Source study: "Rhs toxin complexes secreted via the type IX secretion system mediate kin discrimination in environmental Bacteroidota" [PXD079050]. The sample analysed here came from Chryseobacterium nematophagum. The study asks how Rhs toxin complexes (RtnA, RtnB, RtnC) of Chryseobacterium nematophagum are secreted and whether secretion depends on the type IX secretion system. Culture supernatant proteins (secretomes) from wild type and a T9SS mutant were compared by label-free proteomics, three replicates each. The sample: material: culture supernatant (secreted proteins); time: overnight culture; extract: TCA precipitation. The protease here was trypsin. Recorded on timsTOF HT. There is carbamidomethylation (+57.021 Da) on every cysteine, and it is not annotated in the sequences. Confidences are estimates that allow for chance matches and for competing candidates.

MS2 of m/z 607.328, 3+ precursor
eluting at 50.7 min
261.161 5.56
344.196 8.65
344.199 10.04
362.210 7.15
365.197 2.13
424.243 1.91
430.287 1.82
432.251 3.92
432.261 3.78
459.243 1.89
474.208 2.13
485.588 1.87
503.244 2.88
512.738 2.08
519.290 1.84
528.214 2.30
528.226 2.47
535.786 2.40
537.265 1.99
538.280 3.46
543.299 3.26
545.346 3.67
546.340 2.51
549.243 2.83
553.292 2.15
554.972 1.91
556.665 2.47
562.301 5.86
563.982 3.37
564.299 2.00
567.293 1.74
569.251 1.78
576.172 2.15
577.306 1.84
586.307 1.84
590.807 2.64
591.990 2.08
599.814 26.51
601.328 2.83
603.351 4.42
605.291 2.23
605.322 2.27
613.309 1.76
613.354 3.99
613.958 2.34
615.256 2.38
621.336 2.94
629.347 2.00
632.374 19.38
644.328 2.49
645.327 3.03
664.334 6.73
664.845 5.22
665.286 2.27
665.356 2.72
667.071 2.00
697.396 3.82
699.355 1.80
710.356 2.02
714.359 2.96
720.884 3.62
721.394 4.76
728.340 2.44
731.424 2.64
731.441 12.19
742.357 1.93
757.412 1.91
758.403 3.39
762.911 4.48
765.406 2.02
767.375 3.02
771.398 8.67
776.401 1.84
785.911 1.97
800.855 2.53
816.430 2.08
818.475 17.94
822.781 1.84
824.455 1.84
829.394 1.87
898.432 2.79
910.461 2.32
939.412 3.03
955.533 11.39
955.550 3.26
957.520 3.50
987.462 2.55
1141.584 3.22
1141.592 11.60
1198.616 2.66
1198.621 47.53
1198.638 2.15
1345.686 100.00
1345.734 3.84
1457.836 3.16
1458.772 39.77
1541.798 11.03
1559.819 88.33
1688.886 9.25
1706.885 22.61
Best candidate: LFTLFGGEHSVSIGSIR
Match probability: 0.99
Mods: none
Formula: C83H130N22O24
Monoisotopic mass: 1818.9628 Da
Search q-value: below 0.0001
Protein's organism: Chryseobacterium nematophagum
Residues the ladder does not order: G7-E8, G14-R17
Interpreted peaks: {"261.161": "b2", "344.196": "b3-H2O", "362.210": "b3", "432.261": "y4", "545.346": "y5", "562.301": "y11-H2O^2", "590.807": "y12-H2O^2", "599.814": "y12^2", "601.328": "p-H2O^3", "632.374": "y6", "664.334": "y13-H2O^2", "720.884": "y14-H2O^2", "731.441": "y7", "818.475": "y8", "955.533": "y9", "1141.592": "y11", "1198.616": "y12", "1345.686": "y13", "1458.772": "y14", "1541.798": "y15-H2O", "1559.819": "y15", "1688.886": "y16-H2O", "1706.885": "y16"}